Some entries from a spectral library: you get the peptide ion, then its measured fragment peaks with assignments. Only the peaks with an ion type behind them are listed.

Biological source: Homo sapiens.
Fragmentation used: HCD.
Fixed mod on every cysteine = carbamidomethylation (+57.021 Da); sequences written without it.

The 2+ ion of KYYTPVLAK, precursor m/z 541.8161
129.103 <999> "y1-18"
130.087 <28> "y1-17"
136.076 <30> "immonium Y"
147.113 <117> "y1"
200.140 <28> "y2-18"
218.151 <142> "y2"
274.155 <20> "b2-18"
275.139 <34> "b2-17"
292.166 <142> "b2"
331.234 <81> "y3"
433.246 <19> "b7(2+)"
455.228 <32> "b3"
527.355 <170> "y5"
532.812 <107> "prec-18(2+)"
533.305 <570> "prec-17(2+)"
556.272 <20> "b4"
628.404 <155> "y6"
752.396 <39> "b6"
791.468 <712> "y7"
865.486 <94> "b7"
936.531 <120> "b8"
954.532 <847> "y8"
Reliability: 0.99

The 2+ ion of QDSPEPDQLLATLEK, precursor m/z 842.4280
129.103 <131> "y1-18"
130.087 <72> "y1-17"
147.113 <74> "y1"
187.144 <73> "int(TL-28)"
199.109 <109> "int(PE-28)"
213.086 <76> "int(PD)"
215.140 <67> "int(TL)"
226.083 <80> "b2-18"
227.067 <104> "b2-17"
227.103 <370> "int(PE)"
244.093 <373> "b2"
258.146 <74> "y2-18"
276.155 <74> "y2"
296.125 <82> "int(SPE-18)"
313.114 <132> "b3-18"
314.133 <98> "int(SPE)"
331.124 <144> "b3"
389.239 <114> "y3"
490.289 <329> "y4"
557.216 <88> "b5"
561.325 <317> "y5"
564.320 <354> "y10(2+)"
677.364 <112> "y12(2+)"
720.881 <100> "y13(2+)"
833.418 <407> "prec-18(2+)"
1127.630 <999> "y10"
1239.655 <96> "y11-17"
1353.724 <353> "y12"
Reliability: 0.99

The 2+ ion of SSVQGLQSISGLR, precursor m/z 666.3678
147.076 <19> "a2"
175.071 <97> "b2"
175.119 <92> "y1"
186.088 <23> "int(QG)"
228.134 <186> "int(VQ)"
256.129 <313> "b3-18"
274.140 <77> "b3"
288.204 <56> "y2"
299.172 <56> "int(QGL)"
345.225 <75> "y3"
427.230 <24> "int(QGLQ)"
432.257 <227> "y4"
441.212 <23> "b5-18"
459.221 <23> "b5"
520.797 <192> "y10-18(2+)"
529.804 <71> "y10(2+)"
545.343 <122> "y5"
554.293 <24> "b6-18"
579.338 <20> "y11(2+)"
632.372 <371> "y6"
742.426 <19> "y7-18"
743.408 <78> "y7-17"
760.431 <502> "y7"
873.519 <163> "y8"
913.517 <50> "y9-17"
930.537 <999> "y9"
1041.569 <136> "y10-17"
1058.596 <396> "y10"
1157.670 <45> "y11"
Reliability: 0.99

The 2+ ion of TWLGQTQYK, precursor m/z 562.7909
129.102 <43> "y1-18"
130.086 <14> "y1-17"
136.076 <52> "immonium Y"
147.113 <50> "y1"
159.092 <66> "immonium W"
186.088 <21> "int(GQ)"
230.113 <40> "int(QT)"
260.139 <859> "a2"
270.126 <19> "b2-18"
288.134 <811> "b2"
299.172 <16> "int(LGQ)"
310.178 <83> "y2"
401.219 <21> "b3"
420.222 <21> "y3-18"
421.209 <52> "y3-17"
438.233 <22> "y3"
539.283 <117> "y4"
650.318 <45> "y5-17"
667.343 <47> "y5"
707.341 <22> "y6-17"
724.362 <698> "y6"
819.436 <15> "y7-18"
837.447 <999> "y7"
Reliability: 0.99